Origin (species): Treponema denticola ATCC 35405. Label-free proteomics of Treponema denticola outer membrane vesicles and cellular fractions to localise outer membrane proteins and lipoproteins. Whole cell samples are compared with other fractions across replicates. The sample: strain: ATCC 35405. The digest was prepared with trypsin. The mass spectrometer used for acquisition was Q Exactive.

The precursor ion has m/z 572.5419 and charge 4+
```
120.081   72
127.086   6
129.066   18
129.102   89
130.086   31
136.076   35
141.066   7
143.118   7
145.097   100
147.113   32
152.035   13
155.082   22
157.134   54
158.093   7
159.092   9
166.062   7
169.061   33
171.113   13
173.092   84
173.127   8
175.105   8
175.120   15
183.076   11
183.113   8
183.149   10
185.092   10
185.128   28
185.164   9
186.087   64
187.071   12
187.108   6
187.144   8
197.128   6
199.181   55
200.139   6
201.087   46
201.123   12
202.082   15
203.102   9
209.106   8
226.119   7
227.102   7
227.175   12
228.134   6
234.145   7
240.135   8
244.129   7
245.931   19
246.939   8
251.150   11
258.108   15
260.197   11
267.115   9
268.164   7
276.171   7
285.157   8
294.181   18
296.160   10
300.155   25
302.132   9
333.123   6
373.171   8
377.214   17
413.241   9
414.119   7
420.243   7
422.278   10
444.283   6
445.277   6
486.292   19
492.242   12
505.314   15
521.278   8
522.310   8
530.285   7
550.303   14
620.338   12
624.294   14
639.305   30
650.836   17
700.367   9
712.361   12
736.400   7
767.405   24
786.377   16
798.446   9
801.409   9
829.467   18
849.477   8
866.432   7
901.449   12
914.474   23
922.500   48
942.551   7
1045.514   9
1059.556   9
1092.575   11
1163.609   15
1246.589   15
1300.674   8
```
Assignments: 145.10 a2, 129.10 y1-H2O, 173.09 b2, 120.08 immonium F, 136.08 immonium Y, 147.11 y1, 130.09 y1-NH3, 155.08 b2-H2O, 294.18 y2, 650.84 y10^2+, 258.11 internal-AEG, 1163.61 y9, 901.45 y15^2+, 1092.58 y8, 422.28 y3, 700.37 y5, 801.41 y13^2+, 302.13 b3, 373.17 b4, 1300.67 y10, 276.17 y2-H2O
Call: TAEAIAEGMLHATYKYDKFK
Match probability: 99%
Mods: none | Elemental formula: C104H159N25O31S | Share of listed intensity explained: 36% | Bonds covered: 12 of 19 | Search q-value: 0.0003 | Protein: Probable cytosol aminopeptidase (pepA, Q73QZ3) | Measured neutral mass: 2286.138 Da